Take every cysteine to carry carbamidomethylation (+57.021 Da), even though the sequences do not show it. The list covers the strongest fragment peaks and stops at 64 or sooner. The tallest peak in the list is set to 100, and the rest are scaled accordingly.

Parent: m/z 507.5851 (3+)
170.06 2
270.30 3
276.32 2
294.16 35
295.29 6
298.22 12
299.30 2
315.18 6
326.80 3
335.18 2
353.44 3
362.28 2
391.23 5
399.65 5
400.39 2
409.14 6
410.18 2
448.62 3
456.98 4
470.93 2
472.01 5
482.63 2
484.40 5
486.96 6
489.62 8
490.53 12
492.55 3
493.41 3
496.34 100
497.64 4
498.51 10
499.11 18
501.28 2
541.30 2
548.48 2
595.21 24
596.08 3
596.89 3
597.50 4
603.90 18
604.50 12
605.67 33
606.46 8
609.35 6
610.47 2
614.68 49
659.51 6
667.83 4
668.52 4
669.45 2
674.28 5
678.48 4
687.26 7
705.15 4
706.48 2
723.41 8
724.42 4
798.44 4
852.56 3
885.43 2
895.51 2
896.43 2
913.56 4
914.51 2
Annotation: 294.16 y2 +FK | 409.14 y3 +D | 609.35 y5 +TV | 723.41 y6 +N | 852.56 y7 +E | 490.53 y8²⁺ +Q | 603.90 y10²⁺ +PE | 667.83 y11²⁺ +K | 315.18 b2 +WK | 541.30 b4 +PE | 798.44 b6 +QE | 399.65 b6²⁺ | 614.68 b10²⁺ | 298.22 b2-NH3 | 498.51 b8-H2O²⁺ | 595.21 y10-NH3²⁺ or y10-H2O²⁺ | 605.67 b10-H2O²⁺ or b10-NH3²⁺ | 410.18 y3 13C | 610.47 y5 13C | 724.42 y6 13C
Potential peptides: {"WKPEQENTVDFK": "secure, 99%"}
Mods: none
Bonds covered: 8 of 11
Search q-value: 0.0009
Species: Saccharomyces cerevisiae
Measured neutral mass: 1519.733 Da

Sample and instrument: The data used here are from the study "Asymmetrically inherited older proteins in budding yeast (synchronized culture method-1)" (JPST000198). This one is from Saccharomyces cerevisiae. Sample details: material: mother cells; treatment: alpha-factor synchronization; time: one cell cycle after G1 release; fraction: fraction 5. Cleaved with trypsin. These spectra were measured on LTQ Orbitrap. The fragment scans are low resolution (about ±0.5 m/z).